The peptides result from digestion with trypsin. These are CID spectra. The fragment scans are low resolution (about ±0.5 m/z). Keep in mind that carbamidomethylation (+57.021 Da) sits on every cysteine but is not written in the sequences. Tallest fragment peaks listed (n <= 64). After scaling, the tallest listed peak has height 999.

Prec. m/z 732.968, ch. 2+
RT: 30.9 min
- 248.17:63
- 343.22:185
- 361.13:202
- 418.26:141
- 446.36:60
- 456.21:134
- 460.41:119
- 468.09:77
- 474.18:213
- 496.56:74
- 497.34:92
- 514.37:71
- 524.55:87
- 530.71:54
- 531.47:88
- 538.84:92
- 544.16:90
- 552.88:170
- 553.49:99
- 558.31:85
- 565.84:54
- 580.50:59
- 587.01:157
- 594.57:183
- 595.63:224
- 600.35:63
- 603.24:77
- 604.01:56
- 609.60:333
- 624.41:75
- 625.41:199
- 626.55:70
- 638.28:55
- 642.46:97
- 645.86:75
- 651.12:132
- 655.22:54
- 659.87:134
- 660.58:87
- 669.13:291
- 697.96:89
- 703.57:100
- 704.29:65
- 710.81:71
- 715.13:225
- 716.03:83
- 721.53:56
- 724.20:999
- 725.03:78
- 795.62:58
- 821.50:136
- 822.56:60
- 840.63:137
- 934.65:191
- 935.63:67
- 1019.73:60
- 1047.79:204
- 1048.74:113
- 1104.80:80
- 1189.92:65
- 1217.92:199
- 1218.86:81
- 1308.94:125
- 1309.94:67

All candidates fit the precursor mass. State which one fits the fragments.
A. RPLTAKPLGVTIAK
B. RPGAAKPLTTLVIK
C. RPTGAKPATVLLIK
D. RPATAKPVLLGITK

D, sequence RPATAKPVLLGITK. Matched b and y fragment ions: 8 for A, 7 for B, 4 for C and 19 for D.

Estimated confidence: 0.99
Peaks accounted for: 248.17 [y2+] | 361.13 [y3+] | 418.26 [y4+] | 531.47 [y5+] | 840.63 [y8+] | 1308.94 [y13+] | 655.22 [y13++] | 497.34 [b5+] | 625.41 [b6+] | 821.50 [b8+] | 934.65 [b9+] | 1047.79 [b10+] | 524.55 [b10++] | 1104.80 [b11+] | 552.88 [b11++] | 1217.92 [b12+] | 609.60 [b12++] | 343.22 [y3-H2O+] | 514.37 [y5-NH3+] | 1019.73 [a10+] | 1189.92 [a12+] | 724.20 [precursor-H2O++] | 935.63 [b9+ M+1] | 1048.74 [b10+ M+1] | 1218.86 [b12+ M+1] | 1309.94 [y13+ M+1]